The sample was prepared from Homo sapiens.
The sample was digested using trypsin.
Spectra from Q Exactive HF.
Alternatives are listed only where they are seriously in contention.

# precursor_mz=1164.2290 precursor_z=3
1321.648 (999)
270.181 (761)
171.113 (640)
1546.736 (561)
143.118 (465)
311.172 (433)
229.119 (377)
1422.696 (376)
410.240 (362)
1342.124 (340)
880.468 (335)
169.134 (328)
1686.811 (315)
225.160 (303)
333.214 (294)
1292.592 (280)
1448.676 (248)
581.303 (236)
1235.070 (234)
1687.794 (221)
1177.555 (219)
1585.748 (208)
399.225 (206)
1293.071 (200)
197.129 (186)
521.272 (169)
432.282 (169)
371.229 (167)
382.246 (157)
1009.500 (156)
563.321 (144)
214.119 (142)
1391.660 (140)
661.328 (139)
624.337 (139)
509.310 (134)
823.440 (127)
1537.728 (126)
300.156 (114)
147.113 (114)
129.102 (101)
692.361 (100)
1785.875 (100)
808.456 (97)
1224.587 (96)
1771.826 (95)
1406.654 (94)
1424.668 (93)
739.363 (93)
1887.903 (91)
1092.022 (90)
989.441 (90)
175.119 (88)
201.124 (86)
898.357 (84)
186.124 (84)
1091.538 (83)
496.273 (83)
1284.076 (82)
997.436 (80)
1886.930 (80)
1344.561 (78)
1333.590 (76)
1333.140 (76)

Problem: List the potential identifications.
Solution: {"GLVEPVNVVDN(deam)GDGTHTVTYTPSQEGPYMVSVK": "high, 98%"}

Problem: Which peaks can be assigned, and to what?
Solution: y1-H2O = 129.102, a2 = 143.118, y1 = 147.113, int PV-CO = 169.134, b2 = 171.113, int VN-CO = 186.124, int PV = 197.129, int TV = 201.124, int VN = 214.119, int VE = 229.119, b3 = 270.181, int PVN = 311.172, y3 = 333.214, a4 = 371.229, b4 = 399.225, int PVNV = 410.240, y4 = 432.282, b5 = 496.273, int PVNVV = 509.310, y5 = 563.321, int PVNVVD = 624.337, y12²⁺ = 661.328, b7-NH3 = 692.361, b8 = 808.456, y7 = 823.440, y8 = 880.468, y9 = 1009.500, y20²⁺ = 1091.538, b23²⁺ = 1177.555, y11 = 1224.587, y23²⁺ = 1235.070, y24-NH3²⁺ = 1284.076, y24²⁺ = 1292.592, y12 = 1321.648, y25-NH3²⁺ = 1333.590, y25²⁺ = 1342.124, y26²⁺ = 1391.660, y13 = 1422.696, y27²⁺ = 1448.676, y29-H2O²⁺ = 1537.728, y29²⁺ = 1546.736, y14 = 1585.748, y15 = 1686.811, b17-H2O = 1687.794, y16 = 1785.875, y17 = 1886.930, b19-H2O = 1887.903